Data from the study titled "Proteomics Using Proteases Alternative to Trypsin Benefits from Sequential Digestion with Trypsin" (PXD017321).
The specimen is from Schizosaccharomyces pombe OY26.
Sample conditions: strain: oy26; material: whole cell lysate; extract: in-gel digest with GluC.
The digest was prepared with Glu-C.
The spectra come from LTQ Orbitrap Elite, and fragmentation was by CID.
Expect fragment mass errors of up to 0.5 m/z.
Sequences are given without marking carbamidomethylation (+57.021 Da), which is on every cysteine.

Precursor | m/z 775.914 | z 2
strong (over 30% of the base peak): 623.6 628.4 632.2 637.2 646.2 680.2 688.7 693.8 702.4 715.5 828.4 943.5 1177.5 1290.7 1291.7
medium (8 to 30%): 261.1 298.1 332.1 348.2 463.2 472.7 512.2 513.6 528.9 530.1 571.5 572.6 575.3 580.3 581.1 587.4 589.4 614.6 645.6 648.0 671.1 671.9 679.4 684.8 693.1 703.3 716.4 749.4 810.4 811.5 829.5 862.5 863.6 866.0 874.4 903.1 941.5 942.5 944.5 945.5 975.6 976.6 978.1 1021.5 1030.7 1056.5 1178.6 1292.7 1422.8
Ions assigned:
y2 261.1
b2-NH3 298.1
b4-H2O 512.2
b5 587.4
b10++ 589.4
b12++ 702.4
b6 715.5
b6 isotope 716.4
b7-H2O 810.4
b7 828.4
b7 isotope 829.5
b8 943.5
b8 isotope 944.5
y9 1021.5
b10 1177.5
b10 isotope 1178.6
b11 1290.7
b11 isotope 1291.7
y12 1422.8
Hits:
1. KWNTGKLDSFLIE [99%]
Formula: C72H111N17O21; Theoretical neutral mass: 1549.8140 Da; Explained intensity: 31%; Protein: 6-phosphogluconate dehydrogenase, decarboxylating (SPBC660.16, P78812); Observed mass: 1549.813 Da; Residues the ladder does not order: W2-T4, S9-F10